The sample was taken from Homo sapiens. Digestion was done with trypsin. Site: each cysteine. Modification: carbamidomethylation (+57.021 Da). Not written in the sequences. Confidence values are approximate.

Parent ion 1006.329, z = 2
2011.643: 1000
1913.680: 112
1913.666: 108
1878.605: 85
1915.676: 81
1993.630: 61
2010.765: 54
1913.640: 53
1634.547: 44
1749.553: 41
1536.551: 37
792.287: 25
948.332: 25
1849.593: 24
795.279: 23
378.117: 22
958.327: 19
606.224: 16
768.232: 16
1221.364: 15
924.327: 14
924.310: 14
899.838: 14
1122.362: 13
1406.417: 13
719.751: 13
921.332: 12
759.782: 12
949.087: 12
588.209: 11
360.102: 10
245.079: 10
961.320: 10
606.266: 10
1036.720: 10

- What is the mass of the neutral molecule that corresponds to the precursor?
  By the relation M = (m/z − 1.00728) × 2, M is 2010.643 Da.

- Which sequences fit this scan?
  * RGGGS(ph)GGGEES(ph)EGEEVDED: 0.99

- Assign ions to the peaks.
  y_2-H2O+ at 245.079, y_3-H2O+ at 360.102, y_3+ at 378.117, y_5-H2O+ at 588.209, y_5+ at 606.224, b_15++ at 768.232, y_7+ at 792.287, b_9+ at 795.279, y_8+ at 921.332, b_10+ at 924.327, b_14+ at 1406.417, b_16-H3PO4+ at 1536.551, b_16+ at 1634.547, b_17+ at 1749.553, b_18+ at 1878.605, parent+ at 2011.643